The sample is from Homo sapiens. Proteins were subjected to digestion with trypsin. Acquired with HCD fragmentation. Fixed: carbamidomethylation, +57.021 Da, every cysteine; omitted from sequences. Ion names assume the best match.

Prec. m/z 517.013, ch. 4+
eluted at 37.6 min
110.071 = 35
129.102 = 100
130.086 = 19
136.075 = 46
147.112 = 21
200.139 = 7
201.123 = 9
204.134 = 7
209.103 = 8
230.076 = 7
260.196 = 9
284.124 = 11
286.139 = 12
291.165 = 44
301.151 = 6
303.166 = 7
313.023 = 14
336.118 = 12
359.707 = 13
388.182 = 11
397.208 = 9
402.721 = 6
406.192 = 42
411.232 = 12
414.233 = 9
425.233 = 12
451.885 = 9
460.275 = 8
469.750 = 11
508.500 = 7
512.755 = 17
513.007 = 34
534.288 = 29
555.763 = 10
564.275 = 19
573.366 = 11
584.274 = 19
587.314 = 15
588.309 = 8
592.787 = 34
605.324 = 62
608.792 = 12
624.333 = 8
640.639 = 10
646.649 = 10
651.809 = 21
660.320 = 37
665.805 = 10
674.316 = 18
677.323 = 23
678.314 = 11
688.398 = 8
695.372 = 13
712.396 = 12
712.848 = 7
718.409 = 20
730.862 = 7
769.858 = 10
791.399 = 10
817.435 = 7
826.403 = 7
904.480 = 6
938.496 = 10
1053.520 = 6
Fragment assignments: 147.112 y1 +K; 291.165 y3 +GS; 406.192 y4 +D; 534.288 y5 +K; 605.324 y6 +A; 303.166 y6²⁺; 718.409 y7 +L; 359.707 y7²⁺; 938.496 y9 +GY; 469.750 y9²⁺; 1053.520 y10 +D; 608.792 y11²⁺ +Y; 677.323 y12²⁺ +H; 451.885 y12³⁺; 712.848 y13²⁺ +A; 769.858 y14²⁺ +N; 826.403 y15²⁺ +L; 301.151 b3 +KGD; 414.233 b4 +L; 712.396 b7 +LNA; 425.233 b8²⁺ +H; 564.275 b10²⁺ +YD; 592.787 b11²⁺ +G; 674.316 b12²⁺ +Y; 730.862 b13²⁺ +L; 129.102 y1-H2O; 130.086 y1-NH3; 388.182 y4-H2O; 587.314 y6-H2O; 284.124 b3-NH3; 397.208 b4-NH3; 624.333 b6-NH3; 695.372 b7-NH3; 555.763 b10-NH3²⁺; 584.274 b11-NH3²⁺; 665.805 b12-NH3²⁺; 512.755 precursor-NH3⁴⁺; 200.139 internal-AK; 209.103 internal-AH; 286.139 internal-GDL; 336.118 internal-YDG; 110.071 Imm-H; 136.075 Imm-Y; 513.007 precursor-NH3⁴⁺ 13C
Top candidate: KGDLLNAHYDGYLAKDGSK
Estimated probability: 0.99
Modifications: none | Calculated mass: 2064.0276 Da | Share of listed intensity explained: 79% | Bonds covered: 15 of 18 | Neutral mass: 2064.023 Da